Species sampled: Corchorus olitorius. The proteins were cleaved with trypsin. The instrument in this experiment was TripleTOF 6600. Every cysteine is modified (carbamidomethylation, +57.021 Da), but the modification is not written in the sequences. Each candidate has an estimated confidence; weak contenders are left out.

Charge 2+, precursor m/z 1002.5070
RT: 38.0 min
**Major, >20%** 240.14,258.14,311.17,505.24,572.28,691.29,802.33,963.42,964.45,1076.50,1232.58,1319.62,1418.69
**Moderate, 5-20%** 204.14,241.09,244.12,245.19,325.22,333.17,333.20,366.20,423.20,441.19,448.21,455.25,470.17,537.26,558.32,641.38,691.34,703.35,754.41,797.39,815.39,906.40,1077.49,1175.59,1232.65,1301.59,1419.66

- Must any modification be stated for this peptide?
  No.

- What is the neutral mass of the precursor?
  2002.999 Da, i.e. (m/z − 1.00728) × 2.

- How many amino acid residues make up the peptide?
  20 residues in total.

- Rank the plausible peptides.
  IGSLSQVSGVLGSQWGDEGK (prob. 99%)

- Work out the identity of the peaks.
  y9 (963.42); y10 (1076.50); y6 (691.29); y13 (1319.62); y5 (505.24); y12 (1232.58); b3 (258.14); b3-H2O (240.14); y14 (1418.69); y7-NH3 (802.33); y8 (906.40); b8-H2O (754.41); y2 (204.14); y4 (448.21); y11 (1175.59); y13-H2O (1301.59); y3 (333.17); y10 M+1 (1077.49)

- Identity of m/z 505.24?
  At m/z 505.24: y5, corresponding to the last 5 residues (GDEGK), charge 1+.

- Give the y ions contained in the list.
  y2, y3, y4, y5, y6, y8, y9, y10, y11, y12, y13 and y14.

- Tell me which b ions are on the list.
  b3.